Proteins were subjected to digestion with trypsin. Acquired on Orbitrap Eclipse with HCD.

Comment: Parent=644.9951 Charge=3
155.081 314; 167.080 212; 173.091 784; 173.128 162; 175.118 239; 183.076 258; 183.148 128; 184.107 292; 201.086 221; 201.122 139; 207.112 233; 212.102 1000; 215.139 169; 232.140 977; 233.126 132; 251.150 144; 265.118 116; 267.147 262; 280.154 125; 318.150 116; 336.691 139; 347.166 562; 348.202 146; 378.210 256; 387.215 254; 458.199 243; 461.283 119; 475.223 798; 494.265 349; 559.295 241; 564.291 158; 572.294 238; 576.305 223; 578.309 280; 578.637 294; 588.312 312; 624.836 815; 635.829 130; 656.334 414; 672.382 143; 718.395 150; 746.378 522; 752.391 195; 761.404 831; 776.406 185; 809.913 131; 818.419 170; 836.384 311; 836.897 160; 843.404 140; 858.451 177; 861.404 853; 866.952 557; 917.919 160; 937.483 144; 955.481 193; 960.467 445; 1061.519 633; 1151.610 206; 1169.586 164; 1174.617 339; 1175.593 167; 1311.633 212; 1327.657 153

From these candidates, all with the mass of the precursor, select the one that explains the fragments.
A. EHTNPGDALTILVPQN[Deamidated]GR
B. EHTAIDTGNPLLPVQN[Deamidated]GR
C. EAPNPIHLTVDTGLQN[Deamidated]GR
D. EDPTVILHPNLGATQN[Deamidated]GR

Best fit: C
How many b and y ions does each candidate match? 4 for A, 4 for B, 15 for C and 4 for D.

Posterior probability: 0.99
Peaks accounted for: 175.12: y1 +R; 232.14: y2 +G; 347.17: y3 +N[Deamidated]; 475.22: y4 +Q; 588.31: y5 +L; 746.38: y7 +TG; 861.40: y8 +D; 960.47: y9 +V; 1061.52: y10 +T; 1174.62: y11 +L; 656.33: y12++ +H; 761.40: y14++ +PI; 818.42: y15++ +N; 866.95: y16++ +P; 201.09: b2 +EA; 458.20: y4-NH3; 843.40: y8-H2O; 752.39: y14-H2O++; 809.91: y15-NH3++; 183.08: b2-H2O; 955.48: b9-H2O; 1169.59: b11-H2O; 635.83: b12-H2O++; 1327.66: b13-H2O; 173.09: a2; 173.13: int. TV-CO; 184.11: int. PN-CO; 201.12: int. TV; 212.10: int. PN; 215.14: int. LT; 251.15: int. IH; 348.20: int. PIH; 461.28: int. PIHL; 559.30: int. PNPIH; 672.38: int. PNPIHL